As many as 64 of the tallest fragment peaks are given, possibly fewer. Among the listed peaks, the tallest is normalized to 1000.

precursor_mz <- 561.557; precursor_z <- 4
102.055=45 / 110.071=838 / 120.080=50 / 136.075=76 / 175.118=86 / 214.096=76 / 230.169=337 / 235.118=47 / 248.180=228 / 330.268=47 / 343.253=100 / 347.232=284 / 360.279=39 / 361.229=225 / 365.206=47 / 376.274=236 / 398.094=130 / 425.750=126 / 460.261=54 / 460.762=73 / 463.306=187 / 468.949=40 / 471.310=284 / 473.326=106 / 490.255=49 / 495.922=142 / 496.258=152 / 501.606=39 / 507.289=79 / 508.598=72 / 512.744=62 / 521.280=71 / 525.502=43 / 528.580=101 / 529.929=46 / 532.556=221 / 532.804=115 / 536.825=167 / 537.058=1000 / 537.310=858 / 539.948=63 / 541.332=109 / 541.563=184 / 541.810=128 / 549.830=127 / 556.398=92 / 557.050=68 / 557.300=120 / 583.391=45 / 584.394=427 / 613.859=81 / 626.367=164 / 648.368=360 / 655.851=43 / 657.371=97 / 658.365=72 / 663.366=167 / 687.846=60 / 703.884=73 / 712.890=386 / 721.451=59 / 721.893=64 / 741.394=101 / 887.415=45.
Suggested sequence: (tmt)-LQLHES(ph)QK(tmt)DYSK(tmt) (confidence 99%)
Formula: C88[13C]12H163N21[15N]3O31P
Intensity explained: 64%
From protein: Src substrate cortactin (cttn, A0AB13ABE6)
Precursor neutral mass: 2242.199 Da
Stretches of unproven order: none
Ions assigned:
| m/z | ion |
|---|---|
| 102.055 | immonium E |
| 110.071 | immonium H |
| 136.075 | immonium Y |
| 230.169 | whole tag |
| 343.253 | b1 |
| 361.229 | b4^2+ |
| 376.274 | y1 |
| 425.750 | b5^2+ |
| 460.261 | b6-H3PO4^2+ |
| 463.306 | y2 |
| 471.310 | b2 |
| 501.606 | b8^3+ |
| 537.058 | parent-H3PO4^4+ |
| 537.310 | parent-H3PO4^4+ M+1 |
| 539.948 | b9^3+ |
| 549.830 | y5^2+ |
| 556.398 | a3 |
| 557.050 | parent-H2O^4+ |
| 557.300 | parent-NH3^4+ |
| 584.394 | b3 |
| 613.859 | y6^2+ |
| 626.367 | y3 |
| 648.368 | y7-H3PO4^2+ |
| 712.890 | y8-H3PO4^2+ |
| 721.451 | b4 |
| 741.394 | y4 |

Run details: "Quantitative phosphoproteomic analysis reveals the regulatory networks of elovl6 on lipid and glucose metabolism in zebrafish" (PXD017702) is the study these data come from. The sample was sourced from Danio rerio. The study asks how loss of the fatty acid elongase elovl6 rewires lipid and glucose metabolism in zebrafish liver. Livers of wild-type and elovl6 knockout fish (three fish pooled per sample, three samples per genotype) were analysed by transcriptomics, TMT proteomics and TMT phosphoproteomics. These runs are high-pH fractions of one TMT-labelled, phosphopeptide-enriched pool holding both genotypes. Recorded for this sample: material: liver; extract: IMAC phosphopeptide enrichment; tmt mix: wild type and elovl6 knockout livers. Proteolysis was carried out with trypsin. Instrument: Q Exactive Plus (fragmentation by HCD).